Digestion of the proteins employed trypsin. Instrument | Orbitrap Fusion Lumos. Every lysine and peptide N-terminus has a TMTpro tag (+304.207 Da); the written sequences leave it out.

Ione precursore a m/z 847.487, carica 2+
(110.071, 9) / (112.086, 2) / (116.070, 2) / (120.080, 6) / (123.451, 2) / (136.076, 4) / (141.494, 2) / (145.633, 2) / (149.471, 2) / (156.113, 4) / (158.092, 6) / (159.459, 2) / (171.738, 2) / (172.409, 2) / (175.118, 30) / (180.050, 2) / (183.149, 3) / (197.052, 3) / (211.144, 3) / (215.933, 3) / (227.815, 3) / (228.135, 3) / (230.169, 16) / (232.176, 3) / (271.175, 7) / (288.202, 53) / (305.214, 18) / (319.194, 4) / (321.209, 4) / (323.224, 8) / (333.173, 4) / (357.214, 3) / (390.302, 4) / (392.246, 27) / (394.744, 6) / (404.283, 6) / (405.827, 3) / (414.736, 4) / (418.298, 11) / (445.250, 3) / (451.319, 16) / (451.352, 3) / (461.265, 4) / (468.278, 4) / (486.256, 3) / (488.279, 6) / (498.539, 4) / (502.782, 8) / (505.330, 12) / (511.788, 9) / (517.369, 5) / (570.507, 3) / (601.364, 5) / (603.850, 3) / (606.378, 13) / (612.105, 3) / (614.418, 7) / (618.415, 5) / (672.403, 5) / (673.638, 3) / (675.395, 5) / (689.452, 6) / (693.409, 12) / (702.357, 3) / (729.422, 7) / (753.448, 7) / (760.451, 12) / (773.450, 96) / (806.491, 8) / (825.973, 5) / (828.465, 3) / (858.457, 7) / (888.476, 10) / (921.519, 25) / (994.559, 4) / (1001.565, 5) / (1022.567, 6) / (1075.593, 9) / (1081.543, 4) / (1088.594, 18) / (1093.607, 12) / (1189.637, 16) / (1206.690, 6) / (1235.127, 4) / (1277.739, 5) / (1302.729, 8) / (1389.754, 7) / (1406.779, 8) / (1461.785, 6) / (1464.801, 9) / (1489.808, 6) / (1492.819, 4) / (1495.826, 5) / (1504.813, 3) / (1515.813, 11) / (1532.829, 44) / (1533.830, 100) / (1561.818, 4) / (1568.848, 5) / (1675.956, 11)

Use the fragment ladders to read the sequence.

Precursor neutral mass is 1692.959 Da (m/z 847.487, charge state 2+).

y series, read from the C-terminus, beginning at water plus a proton (19.018):
y1 175.118: +156.100 = R
y2 288.202: +113.084 = L/I
y4 488.279: +200.077 = a gap consistent with A + E, or C + P
y5 601.364: +113.085 = L/I
y6 672.403: +71.039 = A
y7 773.450: +101.047 = T
y8 888.476: +115.026 = D
y9 1001.565: +113.089 = L/I
y10 1088.594: +87.029 = S
y11 1189.637: +101.043 = T
y12 1302.729: +113.092 = L/I
Final y -> MH+: 391.24 = S with the terminal +304.21

The b ladder begins at 1.007 (a proton) and is read from the N-terminus:
b1 392.246: +391.239 = S with the terminal +304.21
b2 505.330: +113.084 = L/I
b3 606.378: +101.048 = T
b4 693.409: +87.031 = S
b5 806.491: +113.082 = L/I
b6 921.519: +115.028 = D
b7 1022.567: +101.048 = T
b8 1093.607: +71.040 = A
b9 1206.690: +113.083 = L/I
b11 1406.779: +200.089 = a gap consistent with A + E
Gap from the last b ion to MH+ - H2O: 269.18 = a gap consistent with L/I + R

From these steps alone: SLTSLDTAL(200.089 Da)LR. L stands for leucine or isoleucine, which have the same mass.

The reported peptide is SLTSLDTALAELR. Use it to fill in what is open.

200.089 = AE (calculated 200.080)
Peptide mass: 1692.958 Da (calculated).

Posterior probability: 99%
Fragment ions: R-NH3 immonium (112.086), y1-NH3 (158.092), y1 (175.118), y2-NH3 (271.175), y2 (288.202), intact tag (305.214), int(TALA) (357.214), b1 (392.246), y4 (488.279), b2 (505.330), y5 (601.364), b3 (606.378), y6 (672.403), b4-H2O (675.395), b4 (693.409), y7 (773.450), b5 (806.491), y8 (888.476), b6 (921.519), y9 (1001.565), b7 (1022.567), b8-H2O (1075.593), y10 (1088.594), b8 (1093.607), y11 (1189.637), b9 (1206.690), y12 (1302.729), b11 (1406.779)